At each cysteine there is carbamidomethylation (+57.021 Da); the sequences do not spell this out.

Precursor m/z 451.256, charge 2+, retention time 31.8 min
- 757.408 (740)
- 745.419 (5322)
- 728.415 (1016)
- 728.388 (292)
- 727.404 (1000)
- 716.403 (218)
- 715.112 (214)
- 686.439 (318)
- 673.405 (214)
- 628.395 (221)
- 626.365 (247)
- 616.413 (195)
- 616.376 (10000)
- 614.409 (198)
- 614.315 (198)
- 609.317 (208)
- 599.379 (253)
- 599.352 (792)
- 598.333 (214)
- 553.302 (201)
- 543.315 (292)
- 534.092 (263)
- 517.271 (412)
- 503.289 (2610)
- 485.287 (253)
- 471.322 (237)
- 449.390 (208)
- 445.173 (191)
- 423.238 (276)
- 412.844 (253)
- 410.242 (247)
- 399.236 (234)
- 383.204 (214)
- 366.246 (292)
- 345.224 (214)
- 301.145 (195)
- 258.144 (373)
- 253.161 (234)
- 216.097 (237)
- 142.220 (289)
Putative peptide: ERLSQLR
Confidence: about even
Lower-ranked matches: GLDLTNLR (less likely)
The fragments do not clearly separate these candidates.
Peak identities for the leading candidate: {"y5": 616.38, "y4": 503.29, "b6": 727.40, "y5-NH3": 599.35, "y4-H2O": 485.29, "internal SQ": 216.10, "b3": 399.24, "b5": 614.32}

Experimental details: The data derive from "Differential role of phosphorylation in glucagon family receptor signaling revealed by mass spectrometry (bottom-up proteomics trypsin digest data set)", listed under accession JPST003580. Organism of origin: Homo sapiens. Sample conditions: strain: FreeStyle 293-F; material: cells; treatment: glucagon (1-29); dose: 1 µM; time: 10 min. Proteins were subjected to digestion with trypsin.